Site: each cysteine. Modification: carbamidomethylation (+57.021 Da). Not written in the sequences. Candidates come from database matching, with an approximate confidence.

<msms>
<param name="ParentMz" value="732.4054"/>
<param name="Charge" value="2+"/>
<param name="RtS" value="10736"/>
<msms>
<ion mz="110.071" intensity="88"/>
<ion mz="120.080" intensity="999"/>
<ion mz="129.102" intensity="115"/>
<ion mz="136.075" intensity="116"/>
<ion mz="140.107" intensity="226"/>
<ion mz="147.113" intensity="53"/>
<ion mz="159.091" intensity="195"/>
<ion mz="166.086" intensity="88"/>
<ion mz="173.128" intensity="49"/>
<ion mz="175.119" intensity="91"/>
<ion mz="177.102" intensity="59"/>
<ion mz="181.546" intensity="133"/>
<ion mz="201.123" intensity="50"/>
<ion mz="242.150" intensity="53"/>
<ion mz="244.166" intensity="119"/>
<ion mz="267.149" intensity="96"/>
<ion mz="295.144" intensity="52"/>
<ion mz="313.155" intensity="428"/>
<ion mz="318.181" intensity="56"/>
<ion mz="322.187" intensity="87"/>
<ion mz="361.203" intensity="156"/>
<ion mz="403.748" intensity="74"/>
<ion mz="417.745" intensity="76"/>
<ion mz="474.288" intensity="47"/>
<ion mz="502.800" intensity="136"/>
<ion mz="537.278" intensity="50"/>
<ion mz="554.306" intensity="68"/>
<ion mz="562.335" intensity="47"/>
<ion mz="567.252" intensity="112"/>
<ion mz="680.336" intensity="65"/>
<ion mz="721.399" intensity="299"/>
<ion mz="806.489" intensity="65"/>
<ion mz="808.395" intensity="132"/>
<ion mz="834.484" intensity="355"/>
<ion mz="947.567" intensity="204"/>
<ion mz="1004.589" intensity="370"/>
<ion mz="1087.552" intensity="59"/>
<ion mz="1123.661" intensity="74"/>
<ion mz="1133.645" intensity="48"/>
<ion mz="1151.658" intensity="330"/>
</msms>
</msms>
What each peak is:
ion	m/z
y1	166.086
y2	313.155
b2	322.187
b5	537.278
b6	721.399
b6++	361.203
b7	834.484
b7++	417.745
b8	947.567
b8++	474.288
b9	1004.589
b9++	502.800
b10	1151.658
y2-H2O	295.144
b10-H2O	1133.645
a7	806.489
a10	1123.661
internal-GK[Propionyl]	242.150
internal-LGF	318.181
imm(H)	110.071
imm(F)	120.080
Possible sequences:
1) K[Propionyl]HTGGK[Propionyl]ILGFFF (75%)
2) [Propionyl]-KHTGGK[Propionyl]ILGFFF (10%)
Same sequence; the site is what is uncertain.
From protein: Small ribosomal subunit protein uS8 (RPS15A, P62244)
Residues: 119-130
Taxon: Homo sapiens

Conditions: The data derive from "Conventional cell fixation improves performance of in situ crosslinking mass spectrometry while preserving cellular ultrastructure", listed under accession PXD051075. The study covers Escherichia coli and Homo sapiens. Peptides were produced with trypsin as the protease. The instrument was Orbitrap Eclipse, and the fragmentation method was HCD.